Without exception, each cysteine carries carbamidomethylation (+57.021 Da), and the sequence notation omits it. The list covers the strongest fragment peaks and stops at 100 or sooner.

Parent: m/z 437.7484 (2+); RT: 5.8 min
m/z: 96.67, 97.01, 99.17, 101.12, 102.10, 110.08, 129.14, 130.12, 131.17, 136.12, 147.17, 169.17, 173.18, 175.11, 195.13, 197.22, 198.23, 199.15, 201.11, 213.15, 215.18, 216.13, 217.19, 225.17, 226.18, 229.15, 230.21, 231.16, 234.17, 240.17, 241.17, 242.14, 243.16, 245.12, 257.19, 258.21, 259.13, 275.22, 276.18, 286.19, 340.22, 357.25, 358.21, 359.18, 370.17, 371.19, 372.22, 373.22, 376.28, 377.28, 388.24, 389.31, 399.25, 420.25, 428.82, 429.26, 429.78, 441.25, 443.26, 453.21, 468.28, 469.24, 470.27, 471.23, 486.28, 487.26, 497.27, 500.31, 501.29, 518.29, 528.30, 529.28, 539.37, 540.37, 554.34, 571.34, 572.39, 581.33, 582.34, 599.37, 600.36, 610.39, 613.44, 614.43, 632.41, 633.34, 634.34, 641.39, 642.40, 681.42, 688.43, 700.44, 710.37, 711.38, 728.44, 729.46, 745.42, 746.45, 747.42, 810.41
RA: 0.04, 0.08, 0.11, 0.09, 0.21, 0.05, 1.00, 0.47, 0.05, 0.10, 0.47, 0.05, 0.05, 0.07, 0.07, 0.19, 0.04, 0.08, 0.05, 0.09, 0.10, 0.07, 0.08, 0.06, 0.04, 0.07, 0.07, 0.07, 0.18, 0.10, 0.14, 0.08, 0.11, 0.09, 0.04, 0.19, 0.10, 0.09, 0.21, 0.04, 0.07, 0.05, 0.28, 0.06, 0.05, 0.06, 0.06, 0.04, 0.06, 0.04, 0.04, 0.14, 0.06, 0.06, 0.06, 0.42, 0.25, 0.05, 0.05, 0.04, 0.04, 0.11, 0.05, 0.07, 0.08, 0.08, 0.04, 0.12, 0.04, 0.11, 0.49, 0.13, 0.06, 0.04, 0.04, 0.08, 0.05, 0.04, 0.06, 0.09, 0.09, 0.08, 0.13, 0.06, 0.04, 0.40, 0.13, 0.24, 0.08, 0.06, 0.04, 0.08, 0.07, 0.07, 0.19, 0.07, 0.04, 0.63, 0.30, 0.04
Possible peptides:
#1 KLDEIEK (prob. 99%)
Modified residues: none
Calculated mass: 873.4807 Da
Precursor mass error: +1.7 ppm
Intensity explained: 40%
Bonds covered: 6 of 6
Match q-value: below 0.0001
Source protein: DUF5679 domain-containing protein (Nmar_1591, A9A609)
Location: 513-519
Protein's organism: Nitrosopumilus maritimus
Order not fixed by the main ion series: none
Ion assignments: 147.17 [y1], 276.18 [y2], 389.31 [y3], 518.29 [y4], 633.34 [y5], 746.45 [y6], 357.25 [b3], 486.28 [b4], 599.37 [b5], 728.44 [b6], 129.14 [y1-H2O], 258.21 [y2-H2O], 372.22 [y3-NH3], 500.31 [y4-H2O], 225.17 [b2-NH3], 340.22 [b3-NH3], 468.28 [b4-H2O], 469.24 [b4-NH3], 581.33 [b5-H2O], 582.34 [b5-NH3], 710.37 [b6-H2O], 711.38 [b6-NH3], 101.12 [a1], 634.34 [y5 iso1], 747.42 [y6 iso1]

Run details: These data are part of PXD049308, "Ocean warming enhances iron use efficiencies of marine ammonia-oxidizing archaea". The biological material was derived from Nitrosopumilus maritimus SCM1. Sample conditions: strain: SCM1; material: whole cells; medium: trace metal clean medium with 1 mM ammonia. Proteins were subjected to digestion with trypsin. Spectra from Orbitrap Fusion. Fragment masses are of low resolution, good to about 0.5 m/z.